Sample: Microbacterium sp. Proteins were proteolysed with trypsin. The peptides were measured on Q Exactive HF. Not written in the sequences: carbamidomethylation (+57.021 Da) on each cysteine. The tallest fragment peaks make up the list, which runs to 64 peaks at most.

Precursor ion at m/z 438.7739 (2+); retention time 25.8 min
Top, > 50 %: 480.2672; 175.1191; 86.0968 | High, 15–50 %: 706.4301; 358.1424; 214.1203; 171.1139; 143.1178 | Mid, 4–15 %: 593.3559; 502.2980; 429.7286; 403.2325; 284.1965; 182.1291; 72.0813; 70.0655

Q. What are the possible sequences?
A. AVILPAHR
Match confidence: 99%

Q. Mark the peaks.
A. imm. P 70.0655, imm. V 72.0813, imm. L/I 86.0968, a2 143.1178, b2 171.1139, y1 175.1191, b3 284.1965, y4 480.2672, y5 593.3559, y6 706.4301

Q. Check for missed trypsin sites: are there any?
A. No site was missed.

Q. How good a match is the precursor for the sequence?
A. The m/z should be 438.7743 in theory, so the error is -1.0 ppm.

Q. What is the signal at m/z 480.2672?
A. The peak at m/z 480.2672 is the ion y4, which here means the last 4 residues (PAHR), charge 1+.

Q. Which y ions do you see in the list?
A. y1, y4, y5 and y6.